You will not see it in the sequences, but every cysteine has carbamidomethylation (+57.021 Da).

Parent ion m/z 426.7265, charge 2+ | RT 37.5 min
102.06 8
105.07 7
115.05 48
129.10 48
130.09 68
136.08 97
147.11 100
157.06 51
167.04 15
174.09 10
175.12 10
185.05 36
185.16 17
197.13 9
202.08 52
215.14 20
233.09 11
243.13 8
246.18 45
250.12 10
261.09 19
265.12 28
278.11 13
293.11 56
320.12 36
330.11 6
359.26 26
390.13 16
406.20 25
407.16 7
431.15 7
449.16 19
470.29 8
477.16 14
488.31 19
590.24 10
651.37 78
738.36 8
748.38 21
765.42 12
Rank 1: SNYELVK
Estimated confidence: confident
Runners-up: n/a
Calculated mass: 851.4389 Da
Error: -0.5 ppm
Share of listed intensity explained: 75%
Bonds covered: 6 of 6
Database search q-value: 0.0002
Observed mass: 851.438 Da
Order not shown by the fragments: none
Peak identities: 147.11 is y1, 136.08 is immonium Y, 651.37 is y5, 130.09 is y1-NH3, 293.11 is YE internal, 202.08 is b2, 129.10 is y1-H2O, 246.18 is y2, 185.05 is b2-NH3, 265.12 is YE-CO internal, 359.26 is y3, 406.20 is YEL internal, 748.38 is y6-NH3, 215.14 is EL-CO internal, 488.31 is y4, 477.16 is b4-NH3, 278.11 is NY internal, 765.42 is y6, 590.24 is b5-NH3, 250.12 is NY-CO internal, 174.09 is a2, 470.29 is y4-H2O, 243.13 is EL internal, 102.06 is immonium E, 407.16 is NYE internal

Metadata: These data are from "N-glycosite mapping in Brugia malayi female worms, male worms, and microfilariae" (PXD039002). The sample under study is from Brugia malayi. Recorded for this sample: material: whole worms; time: adult female; treatment: PNGase F deglycosylation in 18O water; extract: total tryptic peptides (no enrichment). The protease here was trypsin. Instrument and fragmentation method: Q Exactive, HCD.